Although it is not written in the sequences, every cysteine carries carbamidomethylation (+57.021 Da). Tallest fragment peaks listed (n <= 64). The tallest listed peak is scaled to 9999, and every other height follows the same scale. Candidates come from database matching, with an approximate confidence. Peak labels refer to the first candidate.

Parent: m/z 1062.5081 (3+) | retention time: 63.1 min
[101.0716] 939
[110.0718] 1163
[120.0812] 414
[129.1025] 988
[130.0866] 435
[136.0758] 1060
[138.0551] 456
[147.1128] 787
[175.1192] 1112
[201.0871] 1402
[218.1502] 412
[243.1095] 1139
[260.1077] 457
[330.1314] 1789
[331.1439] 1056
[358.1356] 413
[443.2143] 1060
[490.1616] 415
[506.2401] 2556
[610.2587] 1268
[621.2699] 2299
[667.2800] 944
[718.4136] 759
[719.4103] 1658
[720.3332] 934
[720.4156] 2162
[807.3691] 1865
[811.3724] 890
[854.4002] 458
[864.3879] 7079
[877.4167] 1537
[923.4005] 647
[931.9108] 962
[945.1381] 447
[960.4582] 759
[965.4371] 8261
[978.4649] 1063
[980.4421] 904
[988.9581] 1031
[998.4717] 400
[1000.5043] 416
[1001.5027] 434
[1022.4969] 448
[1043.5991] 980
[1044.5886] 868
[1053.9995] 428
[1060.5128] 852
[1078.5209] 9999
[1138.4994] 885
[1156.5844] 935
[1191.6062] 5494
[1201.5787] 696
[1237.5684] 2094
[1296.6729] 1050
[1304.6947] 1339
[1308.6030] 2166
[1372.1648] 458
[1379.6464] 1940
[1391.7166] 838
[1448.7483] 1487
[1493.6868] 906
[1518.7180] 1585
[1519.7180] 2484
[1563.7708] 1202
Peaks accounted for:
147.1128 → y1
218.1502 → y2
506.2401 → y4
621.2699 → y5
720.3332 → y6
807.3691 → y7
864.3879 → y8
965.4371 → y9
1078.5209 → y10
1191.6062 → y11
1304.6947 → y12
1391.7166 → y13
1448.7483 → y14
1563.7708 → y15
610.2587 → b6
667.2800 → b7
877.4167 → b9
978.4649 → b10
1138.4994 → b11
1237.5684 → b12
1308.6030 → b13
1379.6464 → b14
1493.6868 → b15
811.3724 → b16++
1053.9995 → b21++
1519.7180 → b30++
129.1025 → y1-H2O
130.0866 → y1-NH3
1060.5128 → y10-H2O
960.4582 → b10-H2O
931.9108 → b19-H2O++
243.1095 → internal NQ
260.1077 → internal CV
331.1439 → internal CVA
358.1356 → internal NQD
101.0716 → Q immonium
110.0718 → H immonium
Call: GTEGHQGPLTCVAANQDGSLILTGSVDCQAK as its M+1 isotope
Chance of being right: 90%
Mods: only the fixed ones
Monoisotopic mass: 3183.4925 Da
Backbone bonds with an ion: 23 of 30
Order taken from the database: G1-Q6, P8-L9, C28-Q29

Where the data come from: The sample analysed here came from Homo sapiens. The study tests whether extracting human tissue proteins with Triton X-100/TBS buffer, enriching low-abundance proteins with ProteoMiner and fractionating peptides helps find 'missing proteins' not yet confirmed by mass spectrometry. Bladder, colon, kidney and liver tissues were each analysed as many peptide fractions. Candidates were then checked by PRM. Recorded for this sample: material: kidney tissue; method: LC-MS/MS, Q Exactive HF. Digestion enzyme: trypsin. These are HCD spectra.